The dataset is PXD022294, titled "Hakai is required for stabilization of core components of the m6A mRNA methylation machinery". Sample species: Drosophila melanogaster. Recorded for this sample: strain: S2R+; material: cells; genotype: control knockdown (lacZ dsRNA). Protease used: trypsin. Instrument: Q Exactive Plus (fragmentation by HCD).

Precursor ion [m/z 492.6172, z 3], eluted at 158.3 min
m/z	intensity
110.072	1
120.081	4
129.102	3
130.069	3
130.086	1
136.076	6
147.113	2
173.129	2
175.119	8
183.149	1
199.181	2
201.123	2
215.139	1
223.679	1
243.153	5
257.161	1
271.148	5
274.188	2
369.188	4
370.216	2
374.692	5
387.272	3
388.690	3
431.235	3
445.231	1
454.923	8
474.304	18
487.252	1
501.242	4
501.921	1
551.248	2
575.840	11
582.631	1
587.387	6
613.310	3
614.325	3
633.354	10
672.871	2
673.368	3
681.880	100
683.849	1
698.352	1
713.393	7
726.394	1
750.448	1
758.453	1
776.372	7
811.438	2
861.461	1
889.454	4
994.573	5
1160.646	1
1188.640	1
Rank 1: IPDRPFYISLVR
Estimated confidence: very high, 99%
Other contenders: none close
Modifications: none
Chemical formula: C70H110N18O17
Calculated mass: 1474.8296 Da
Bonds covered: 10 of 11
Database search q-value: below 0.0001
From protein: Microsomal triacylglycerol transfer protein (Mtp, Q9VIH3)
Residues: 101-112
Protein's organism: Drosophila melanogaster
Precursor neutral mass: 1474.830 Da
Assignments:
681.880 → y11++
474.304 → y4+
575.840 → y9++
633.354 → y10++
175.119 → y1+
454.923 → y11+++
776.372 → int PDRPFY
136.076 → immonium Y
587.387 → y5+
994.573 → y8+
369.188 → int PDR
120.081 → immonium F
889.454 → b7+
673.368 → y11-NH3++
387.272 → y3+
613.310 → int PDRPF
274.188 → y2+
201.123 → int IS
173.129 → int IS-CO
672.871 → y11-H2O++
183.149 → a2+
445.231 → b7++
750.448 → y6+
257.161 → y2-NH3+
861.461 → a7+
726.394 → b6+